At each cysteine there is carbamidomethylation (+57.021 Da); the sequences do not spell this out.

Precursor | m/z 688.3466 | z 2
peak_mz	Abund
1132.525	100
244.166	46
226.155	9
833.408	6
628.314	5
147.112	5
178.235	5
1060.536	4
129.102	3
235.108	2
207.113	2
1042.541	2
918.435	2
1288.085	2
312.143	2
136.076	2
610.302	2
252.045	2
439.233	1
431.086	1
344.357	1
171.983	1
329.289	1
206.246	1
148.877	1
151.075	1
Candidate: YAVLDRDSPDPK (fairly high, 90%)
Molecular formula: C60H94N16O21
Calculated monoisotopic mass: 1374.6779 Da
Explained intensity: 84%
Observed mass: 1374.679 Da
Order taken from the database: Y1-A2, V3-D7, S8-D10
Fragment matches:
  129.102 y_1-H2O
  136.076 imm. Y
  147.112 y_1
  207.113 a_2
  226.155 y_2-H2O
  235.108 b_2
  244.166 y_2
  833.408 b_7
  1132.525 b_10

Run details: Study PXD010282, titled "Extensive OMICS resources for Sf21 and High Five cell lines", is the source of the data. Organisms in this study: Spodoptera frugiperda and Trichoplusia ni. Sample details: strain: High Five; material: cells; extract: tryptic peptides, high pH reversed-phase prefractionated; method: MaxQuant Andromeda peak list, HCD FTMS. Enzymatic digestion was performed using trypsin. Processing: isotope clusters collapsed and converted to charge 1; other peaks left as measured.